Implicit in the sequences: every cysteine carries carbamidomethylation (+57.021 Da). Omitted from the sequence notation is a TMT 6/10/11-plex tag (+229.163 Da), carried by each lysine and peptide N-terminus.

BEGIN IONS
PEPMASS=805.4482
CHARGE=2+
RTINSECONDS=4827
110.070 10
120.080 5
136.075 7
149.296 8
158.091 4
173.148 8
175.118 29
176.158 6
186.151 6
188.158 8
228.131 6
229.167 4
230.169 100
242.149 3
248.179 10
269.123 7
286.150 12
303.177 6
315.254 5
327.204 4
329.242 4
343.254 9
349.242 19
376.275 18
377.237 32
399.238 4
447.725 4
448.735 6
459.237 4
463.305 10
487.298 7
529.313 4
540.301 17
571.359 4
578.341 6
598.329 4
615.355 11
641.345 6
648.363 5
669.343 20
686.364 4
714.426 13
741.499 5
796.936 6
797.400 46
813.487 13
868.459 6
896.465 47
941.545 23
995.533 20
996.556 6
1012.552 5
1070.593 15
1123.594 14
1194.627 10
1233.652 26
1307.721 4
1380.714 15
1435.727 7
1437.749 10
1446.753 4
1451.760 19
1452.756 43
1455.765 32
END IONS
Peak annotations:
120.080  imm F
136.075  imm Y
158.091  y1-NH3
175.118  y1
228.131  int QV
230.169  tag ion
242.149  int IQ
286.150  y2-NH3
303.177  y2
327.204  int QVV
349.242  a1
377.237  b1
399.238  y3-NH3
487.298  y4
540.301  b2
598.329  y5-NH3
615.355  y5
641.345  a3
669.343  b3
714.426  y6
796.936  parent-NH3++
797.400  b4
813.487  y7
896.465  b5
941.545  y8
995.533  b6
1070.593  y9
1123.594  b7
1194.627  b8
1233.652  y10
1307.721  b9
Peptide call: FYEQVVQAIQR (0.99)
Modifications: only the fixed ones | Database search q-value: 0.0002 | Precursor neutral mass: 1608.882 Da | Order not fixed by the main ion series: none

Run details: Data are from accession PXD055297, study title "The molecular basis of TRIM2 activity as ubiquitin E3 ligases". The study's record names Homo sapiens and Mus musculus. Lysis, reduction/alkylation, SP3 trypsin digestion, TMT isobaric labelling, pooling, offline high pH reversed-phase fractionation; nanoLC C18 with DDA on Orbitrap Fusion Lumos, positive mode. Digestion: trypsin. The fragmentation method was HCD.